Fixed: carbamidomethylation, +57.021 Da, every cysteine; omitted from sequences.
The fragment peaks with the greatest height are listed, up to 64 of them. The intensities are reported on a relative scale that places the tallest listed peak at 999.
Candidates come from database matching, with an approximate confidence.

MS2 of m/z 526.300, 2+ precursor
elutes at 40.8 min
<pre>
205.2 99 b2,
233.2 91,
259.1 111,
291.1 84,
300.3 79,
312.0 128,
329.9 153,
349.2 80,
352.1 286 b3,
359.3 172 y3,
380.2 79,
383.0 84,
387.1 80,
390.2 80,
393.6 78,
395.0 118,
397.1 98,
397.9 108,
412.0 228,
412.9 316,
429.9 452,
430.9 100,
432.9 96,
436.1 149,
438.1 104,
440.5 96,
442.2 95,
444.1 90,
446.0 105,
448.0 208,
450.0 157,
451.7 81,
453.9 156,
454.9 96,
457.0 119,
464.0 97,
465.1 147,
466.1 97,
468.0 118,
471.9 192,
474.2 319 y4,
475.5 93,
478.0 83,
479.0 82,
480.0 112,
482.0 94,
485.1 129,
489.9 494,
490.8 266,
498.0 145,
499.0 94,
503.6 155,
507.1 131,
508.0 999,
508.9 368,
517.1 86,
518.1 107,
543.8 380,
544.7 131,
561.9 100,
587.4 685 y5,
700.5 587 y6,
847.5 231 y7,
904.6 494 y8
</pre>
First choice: FGFLLDALR (high)
Modified residues: none | Explained intensity: 25% | Bonds covered: 6 of 8 | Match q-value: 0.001

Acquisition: Conditions of this sample: run type: fraction series; organism: Candidatus Nanohaloarchaeum antarcticus with Halorubrum lacusprofundi (enrichment co-culture); material: cells (whole cell protein extract); extract: SDS-PAGE gel slice, in-gel trypsin digest; fraction: gel slice 95-175 kDa. enzyme=trypsin. Run on Orbitrap Fusion Lumos. MS2 resolution: low (0.5 m/z tolerance).